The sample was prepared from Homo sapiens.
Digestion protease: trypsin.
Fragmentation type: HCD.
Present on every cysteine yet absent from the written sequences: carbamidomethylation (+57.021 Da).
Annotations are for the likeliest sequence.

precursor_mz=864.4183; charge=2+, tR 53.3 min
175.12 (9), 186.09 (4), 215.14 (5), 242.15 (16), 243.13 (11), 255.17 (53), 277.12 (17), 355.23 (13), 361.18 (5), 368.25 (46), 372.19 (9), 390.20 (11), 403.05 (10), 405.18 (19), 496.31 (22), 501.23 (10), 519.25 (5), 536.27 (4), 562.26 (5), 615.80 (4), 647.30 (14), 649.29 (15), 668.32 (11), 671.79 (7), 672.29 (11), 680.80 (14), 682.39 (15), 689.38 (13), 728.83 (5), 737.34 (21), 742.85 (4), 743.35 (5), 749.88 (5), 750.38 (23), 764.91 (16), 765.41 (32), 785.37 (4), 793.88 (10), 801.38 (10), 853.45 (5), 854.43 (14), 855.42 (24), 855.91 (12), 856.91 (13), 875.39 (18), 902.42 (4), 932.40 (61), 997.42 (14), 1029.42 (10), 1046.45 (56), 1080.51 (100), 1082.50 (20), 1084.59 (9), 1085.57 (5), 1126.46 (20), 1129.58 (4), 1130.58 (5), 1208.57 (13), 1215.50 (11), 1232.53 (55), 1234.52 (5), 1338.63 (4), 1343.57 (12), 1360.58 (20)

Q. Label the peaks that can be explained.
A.
m/z 175.12: y1
m/z 361.18: y3
m/z 562.26: y5
m/z 649.29: y6
m/z 875.39: y8
m/z 932.40: y9
m/z 1046.45: y10
m/z 1232.53: y11
m/z 1360.58: y12
m/z 680.80: y12 2+
m/z 737.34: y13 2+
m/z 793.88: y14 2+
m/z 255.17: b2
m/z 368.25: b3
m/z 496.31: b4
m/z 682.39: b5
m/z 1029.42: y10-NH3
m/z 1215.50: y11-NH3
m/z 1343.57: y12-NH3
m/z 671.79: y12-H2O 2+
m/z 672.29: y12-NH3 2+
m/z 728.83: y13-NH3 2+
m/z 785.37: y14-NH3 2+
m/z 855.42: prec-H2O 2+
m/z 855.91: prec-NH3 2+
m/z 242.15: IQ internal
m/z 355.23: IIQ internal

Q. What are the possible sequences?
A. (+42.01)-VIIQWNGPESNSGER
Estimated confidence: confident, 99%